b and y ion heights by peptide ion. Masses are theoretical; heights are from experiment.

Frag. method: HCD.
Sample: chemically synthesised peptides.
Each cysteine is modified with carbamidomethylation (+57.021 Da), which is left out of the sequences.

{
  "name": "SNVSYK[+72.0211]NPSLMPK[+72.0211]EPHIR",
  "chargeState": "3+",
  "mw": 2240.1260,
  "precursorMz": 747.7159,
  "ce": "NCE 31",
  "msms": [
  {"mz": 175.119, "intensity": 15.6, "assignment": "y1"},
  {"mz": 202.082, "intensity": 88.6, "assignment": "b2"},
  {"mz": 261.661, "intensity": 1.9, "assignment": "y4²⁺"},
  {"mz": 288.203, "intensity": 3.7, "assignment": "y2"},
  {"mz": 301.151, "intensity": 19.6, "assignment": "b3"},
  {"mz": 388.183, "intensity": 5.7, "assignment": "b4"},
  {"mz": 426.240, "intensity": 0.9, "assignment": "y6²⁺"},
  {"mz": 433.206, "intensity": 2.7, "assignment": "b7²⁺"},
  {"mz": 474.767, "intensity": 42.4, "assignment": "y7²⁺"},
  {"mz": 522.315, "intensity": 25.3, "assignment": "y4"},
  {"mz": 540.287, "intensity": 6.9, "assignment": "y8²⁺"},
  {"mz": 551.246, "intensity": 1.2, "assignment": "b5"},
  {"mz": 596.829, "intensity": 0.4, "assignment": "y9²⁺"},
  {"mz": 640.345, "intensity": 1.2, "assignment": "y10²⁺"},
  {"mz": 651.357, "intensity": 10.1, "assignment": "y5"},
  {"mz": 688.871, "intensity": 11.4, "assignment": "y11²⁺"},
  {"mz": 745.893, "intensity": 1.2, "assignment": "y12²⁺"},
  {"mz": 751.362, "intensity": 3.6, "assignment": "b6"},
  {"mz": 845.951, "intensity": 0.4, "assignment": "y13²⁺"},
  {"mz": 851.473, "intensity": 6.5, "assignment": "y6"},
  {"mz": 865.405, "intensity": 4.8, "assignment": "b7"},
  {"mz": 927.483, "intensity": 0.5, "assignment": "y14²⁺"},
  {"mz": 948.526, "intensity": 100.0, "assignment": "y7"},
  {"mz": 962.458, "intensity": 1.1, "assignment": "b8"},
  {"mz": 970.999, "intensity": 1.5, "assignment": "y15²⁺"},
  {"mz": 977.472, "intensity": 1.7, "assignment": "b16²⁺"},
  {"mz": 1020.533, "intensity": 0.8, "assignment": "y16²⁺"},
  {"mz": 1049.490, "intensity": 3.4, "assignment": "b9"},
  {"mz": 1077.554, "intensity": 0.3, "assignment": "y17²⁺"},
  {"mz": 1079.567, "intensity": 22.6, "assignment": "y8"},
  {"mz": 1162.574, "intensity": 0.8, "assignment": "b10"},
  {"mz": 1192.651, "intensity": 7.7, "assignment": "y9"},
  {"mz": 1279.683, "intensity": 3.3, "assignment": "y10"},
  {"mz": 1293.614, "intensity": 0.2, "assignment": "b11"},
  {"mz": 1376.735, "intensity": 18.8, "assignment": "y11"},
  {"mz": 1490.778, "intensity": 4.0, "assignment": "y12"},
  {"mz": 1690.895, "intensity": 0.2, "assignment": "y13"}
]
}

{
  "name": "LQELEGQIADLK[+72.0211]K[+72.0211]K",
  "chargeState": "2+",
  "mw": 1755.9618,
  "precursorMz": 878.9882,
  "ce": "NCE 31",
  "msms": [
  {"mz": 147.113, "intensity": 25.6, "assignment": "y1"},
  {"mz": 242.150, "intensity": 72.9, "assignment": "b2"},
  {"mz": 347.229, "intensity": 19.5, "assignment": "y2"},
  {"mz": 371.193, "intensity": 100.0, "assignment": "b3"},
  {"mz": 480.292, "intensity": 6.2, "assignment": "y7²⁺"},
  {"mz": 547.345, "intensity": 28.2, "assignment": "y3"},
  {"mz": 637.354, "intensity": 14.7, "assignment": "y10²⁺"},
  {"mz": 660.429, "intensity": 12.2, "assignment": "y4"},
  {"mz": 775.456, "intensity": 16.6, "assignment": "y5"},
  {"mz": 798.399, "intensity": 23.2, "assignment": "b7"},
  {"mz": 822.446, "intensity": 9.3, "assignment": "y13²⁺"},
  {"mz": 846.493, "intensity": 23.8, "assignment": "y6"},
  {"mz": 959.577, "intensity": 16.3, "assignment": "y7"},
  {"mz": 1087.636, "intensity": 6.8, "assignment": "y8"},
  {"mz": 1144.657, "intensity": 26.7, "assignment": "y9"},
  {"mz": 1210.631, "intensity": 5.8, "assignment": "b11"},
  {"mz": 1273.700, "intensity": 21.6, "assignment": "y10"},
  {"mz": 1386.784, "intensity": 8.5, "assignment": "y11"},
  {"mz": 1515.826, "intensity": 13.7, "assignment": "y12"}
]
}

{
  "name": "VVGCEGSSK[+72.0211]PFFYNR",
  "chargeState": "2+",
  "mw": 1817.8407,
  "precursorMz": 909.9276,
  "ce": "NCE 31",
  "msms": [
  {"mz": 175.119, "intensity": 14.5, "assignment": "y1"},
  {"mz": 199.144, "intensity": 22.4, "assignment": "b2"},
  {"mz": 256.166, "intensity": 8.8, "assignment": "b3"},
  {"mz": 289.162, "intensity": 14.6, "assignment": "y2"},
  {"mz": 452.225, "intensity": 21.1, "assignment": "y3"},
  {"mz": 522.269, "intensity": 0.7, "assignment": "y7²⁺"},
  {"mz": 565.785, "intensity": 0.2, "assignment": "y8²⁺"},
  {"mz": 599.294, "intensity": 15.8, "assignment": "y4"},
  {"mz": 602.260, "intensity": 2.7, "assignment": "b6"},
  {"mz": 609.301, "intensity": 0.1, "assignment": "y9²⁺"},
  {"mz": 610.784, "intensity": 1.1, "assignment": "b11²⁺"},
  {"mz": 746.362, "intensity": 6.6, "assignment": "y5"},
  {"mz": 765.850, "intensity": 1.0, "assignment": "b13²⁺"},
  {"mz": 776.324, "intensity": 0.1, "assignment": "b8"},
  {"mz": 810.859, "intensity": 2.5, "assignment": "y13²⁺"},
  {"mz": 843.415, "intensity": 100.0, "assignment": "y6"},
  {"mz": 1043.531, "intensity": 8.4, "assignment": "y7"},
  {"mz": 1073.493, "intensity": 0.1, "assignment": "b10"},
  {"mz": 1130.563, "intensity": 20.2, "assignment": "y8"},
  {"mz": 1217.595, "intensity": 12.0, "assignment": "y9"},
  {"mz": 1274.616, "intensity": 35.3, "assignment": "y10"},
  {"mz": 1403.659, "intensity": 15.0, "assignment": "y11"},
  {"mz": 1620.711, "intensity": 2.8, "assignment": "y13"}
]
}